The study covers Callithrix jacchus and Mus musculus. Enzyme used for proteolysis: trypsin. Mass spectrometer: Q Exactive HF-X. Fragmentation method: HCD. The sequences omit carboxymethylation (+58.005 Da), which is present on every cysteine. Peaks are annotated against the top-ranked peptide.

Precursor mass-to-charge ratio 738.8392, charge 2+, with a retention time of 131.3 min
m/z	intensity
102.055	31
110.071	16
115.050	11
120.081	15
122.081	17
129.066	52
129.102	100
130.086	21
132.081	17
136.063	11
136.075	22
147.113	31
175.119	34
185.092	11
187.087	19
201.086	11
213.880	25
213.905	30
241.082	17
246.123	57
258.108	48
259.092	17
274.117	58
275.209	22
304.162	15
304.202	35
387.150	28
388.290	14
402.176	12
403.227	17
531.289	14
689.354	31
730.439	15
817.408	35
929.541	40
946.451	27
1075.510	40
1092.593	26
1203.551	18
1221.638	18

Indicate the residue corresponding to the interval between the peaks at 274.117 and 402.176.
The observed gap, 128.059, agrees with the residue mass of glutamine (Q), 128.059.

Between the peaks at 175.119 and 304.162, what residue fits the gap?
That is a gap of 129.043, so it matches glutamate (E) (residue mass 129.043).

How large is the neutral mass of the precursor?
It is 1475.664 Da, since (m/z − 1.00728) × 2 gives that value.

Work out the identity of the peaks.
175.119 y1 +R
304.162 y2 +E
403.227 y3 +V
531.289 y4 +Q
689.354 y6 +SA
817.408 y7 +Q
946.451 y8 +E
1075.510 y9 +E
1203.551 y10 +Q
274.117 b2 +SW
402.176 b3 +Q
246.123 a2
387.150 int(QEE)
102.055 immonium E

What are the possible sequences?
SWQEEQSAQVER (near certain)

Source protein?
Calcium-binding and coiled-coil domain-containing protein 1 (CALCOCO1, F7IFB5, Callithrix jacchus), residues 305 to 316.